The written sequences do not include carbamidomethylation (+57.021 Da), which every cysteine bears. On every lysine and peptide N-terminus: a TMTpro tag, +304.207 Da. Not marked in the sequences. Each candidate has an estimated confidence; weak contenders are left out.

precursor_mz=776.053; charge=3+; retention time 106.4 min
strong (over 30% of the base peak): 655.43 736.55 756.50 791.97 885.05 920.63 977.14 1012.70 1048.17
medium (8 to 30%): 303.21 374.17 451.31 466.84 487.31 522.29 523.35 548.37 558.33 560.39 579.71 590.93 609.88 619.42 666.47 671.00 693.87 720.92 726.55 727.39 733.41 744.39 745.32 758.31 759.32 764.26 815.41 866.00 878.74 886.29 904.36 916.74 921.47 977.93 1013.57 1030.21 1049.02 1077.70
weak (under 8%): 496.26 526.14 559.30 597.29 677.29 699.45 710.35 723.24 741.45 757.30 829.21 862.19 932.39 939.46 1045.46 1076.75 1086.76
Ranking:
1) AQEAAEFEEMAAWALAAGR (prob. 0.90)
Modified residues: only the fixed ones | Elemental formula: C96[13C]7H157N25[15N]2O32S | Calculated monoisotopic mass: 2325.1384 Da | Share of listed intensity explained: 51% | Protein's organism: Homo sapiens | Observed mass: 2325.137 Da | Order not shown by the fragments: A1-E6, F7-E9
Fragment ions: 303.21: y(3); 374.17: y(4); 487.31: y(5); 558.33: y(6); 559.30: y(6) 13C; 655.43: b(9)²⁺; 720.92: b(10)²⁺; 744.39: y(7); 745.32: y(7) 13C; 756.50: b(11)²⁺; 791.97: b(12)²⁺; 815.41: y(8); 885.05: b(13)²⁺; 904.36: b(6); 920.63: b(14)²⁺; 977.14: b(15)²⁺; 1012.70: b(16)²⁺; 1048.17: b(17)²⁺; 1076.75: b(18)²⁺

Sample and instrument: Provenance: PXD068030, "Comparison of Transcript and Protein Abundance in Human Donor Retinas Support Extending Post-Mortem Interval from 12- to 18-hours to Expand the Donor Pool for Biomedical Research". The sample is from Homo sapiens. Sample conditions: material: retina (macular punch inferior to fovea); mixed in multiplex: post-mortem interval 12 h and 18 h, 7 donors; fraction: high pH fraction 24% acetonitrile. The peptides come from proteins digested with trypsin. Instrument used: Orbitrap Eclipse. Fragmentation used: CID. Fragment tolerance: 0.5 m/z.